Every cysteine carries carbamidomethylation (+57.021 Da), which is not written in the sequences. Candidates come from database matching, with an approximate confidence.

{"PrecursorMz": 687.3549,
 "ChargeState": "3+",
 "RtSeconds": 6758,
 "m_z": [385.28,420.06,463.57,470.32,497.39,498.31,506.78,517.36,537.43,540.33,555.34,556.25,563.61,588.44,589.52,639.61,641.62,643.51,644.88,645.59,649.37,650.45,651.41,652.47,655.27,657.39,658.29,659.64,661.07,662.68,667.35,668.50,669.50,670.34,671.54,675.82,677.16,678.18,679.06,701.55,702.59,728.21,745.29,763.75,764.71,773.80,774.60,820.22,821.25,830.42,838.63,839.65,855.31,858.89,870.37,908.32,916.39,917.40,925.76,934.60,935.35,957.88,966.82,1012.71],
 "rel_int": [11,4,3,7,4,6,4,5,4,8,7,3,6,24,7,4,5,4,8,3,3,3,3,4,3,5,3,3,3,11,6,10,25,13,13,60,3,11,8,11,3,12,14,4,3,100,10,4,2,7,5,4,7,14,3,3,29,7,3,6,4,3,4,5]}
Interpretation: QTDGLGLSYLSSHIANVER [99%]
Mods: none
Elemental formula: C88H142N26O31
Calculated monoisotopic mass: 2059.0334 Da
Mass error: +4.6 ppm
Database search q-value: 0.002
Source protein: Gelsolin (GSN, P06396)
Taxon: Homo sapiens
Observed mass: 2059.043 Da
Termini: one end was not made by the enzyme
Stretches of unproven order: Q1-T2, G4-L5, L7-H13, N16-R19
Fragment annotation: 385.28 (y3-H2O or b4-NH3), 517.36 (y4), 588.44 (y5), 589.52 (y5 13C), 701.55 (y6), 702.59 (y6 13C), 728.21 (b14-H2O 2+ or b14-NH3 2+), 745.29 (y13 2+), 773.80 (y14 2+), 858.89 (y16 2+), 916.39 (y17 2+)

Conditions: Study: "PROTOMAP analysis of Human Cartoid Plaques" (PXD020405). The sample originates from Homo sapiens. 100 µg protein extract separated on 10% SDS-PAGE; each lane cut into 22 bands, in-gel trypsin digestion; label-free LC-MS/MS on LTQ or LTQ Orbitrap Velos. Sample details: material: carotid atherosclerotic plaque tissue; clinical group: carotid atherosclerosis; method: SDS-PAGE in-gel tryptic digest, label-free LC-MS/MS; fraction: gel band 6. Enzyme: trypsin. Fragmentation = CID. The fragment scans are low resolution (about ±0.5 m/z).